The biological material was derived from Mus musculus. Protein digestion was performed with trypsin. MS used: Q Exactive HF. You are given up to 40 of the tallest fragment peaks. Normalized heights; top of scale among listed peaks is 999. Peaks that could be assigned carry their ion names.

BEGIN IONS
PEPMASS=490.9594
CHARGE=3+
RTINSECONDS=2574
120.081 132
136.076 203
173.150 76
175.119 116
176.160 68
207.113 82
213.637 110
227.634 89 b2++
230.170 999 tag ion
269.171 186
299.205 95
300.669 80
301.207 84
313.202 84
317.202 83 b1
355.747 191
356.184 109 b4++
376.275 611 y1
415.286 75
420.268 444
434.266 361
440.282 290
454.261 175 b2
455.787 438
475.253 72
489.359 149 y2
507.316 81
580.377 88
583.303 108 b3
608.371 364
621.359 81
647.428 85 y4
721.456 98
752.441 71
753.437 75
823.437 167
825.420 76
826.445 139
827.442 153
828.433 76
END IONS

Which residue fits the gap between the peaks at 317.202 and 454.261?
That is a gap of 137.059, so it matches histidine (H) (residue mass 137.059).

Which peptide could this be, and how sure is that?
[+229.1629]-SHEQLSALK[+229.1629] (prob. 99%)

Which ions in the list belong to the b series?
b1, b2, b3 and b4.

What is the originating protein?
Zinc fingers and homeoboxes protein 3 (Zhx3, Q8C0Q2), residues 497 to 505.

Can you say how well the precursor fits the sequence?
Expected m/z 490.9609; deviation -3.0 ppm.